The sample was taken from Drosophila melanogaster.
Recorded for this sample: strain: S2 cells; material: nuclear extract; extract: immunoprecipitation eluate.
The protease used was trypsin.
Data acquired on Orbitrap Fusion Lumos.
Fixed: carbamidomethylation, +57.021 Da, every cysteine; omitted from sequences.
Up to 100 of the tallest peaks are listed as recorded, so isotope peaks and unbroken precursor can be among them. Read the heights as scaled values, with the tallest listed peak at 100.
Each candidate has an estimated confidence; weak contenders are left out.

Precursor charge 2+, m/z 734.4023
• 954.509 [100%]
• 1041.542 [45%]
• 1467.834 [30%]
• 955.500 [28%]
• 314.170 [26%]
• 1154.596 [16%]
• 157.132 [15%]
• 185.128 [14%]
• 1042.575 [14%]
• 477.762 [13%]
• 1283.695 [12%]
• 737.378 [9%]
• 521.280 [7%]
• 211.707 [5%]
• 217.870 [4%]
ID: AIELSPGNALFHAK [highly likely]
Modified residues: none
Elemental formula: C67H106N18O19
Calculated monoisotopic mass: 1466.7882 Da
Mass error: +1.3 ppm
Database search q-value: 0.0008
Protein's organism: Drosophila melanogaster
Observed mass: 1466.790 Da
Explained peaks:
a2 157.132
b2 185.128
b3 314.170
y9²⁺ 477.762
y10²⁺ 521.280
y9 954.509
y10 1041.542
y12 1283.695